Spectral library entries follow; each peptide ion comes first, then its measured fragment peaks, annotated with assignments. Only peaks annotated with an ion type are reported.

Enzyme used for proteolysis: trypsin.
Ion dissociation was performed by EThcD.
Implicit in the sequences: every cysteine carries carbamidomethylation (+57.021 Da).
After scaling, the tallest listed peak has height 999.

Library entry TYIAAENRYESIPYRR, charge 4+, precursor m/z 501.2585
1. 237.123 [159] "a2+"
2. 265.118 [323] "b2+"
3. 272.123 [200] "int AAE"
4. 360.188 [291] "b3-H2O+"
5. 542.279 [227] "y8++"
6. 579.972 [999] "y14+++"
7. 612.322 [422] "z9++"
8. 620.331 [183] "y9++"
9. 769.385 [237] "z12++"
10. 780.388 [364] "c7+"
11. 844.917 [267] "c14++"
12. 922.966 [655] "c15++"
13. 936.488 [225] "c8+"
14. 1228.593 [399] "c10+"
15. 1315.625 [159] "c11+"
ID confidence: very strong, 99%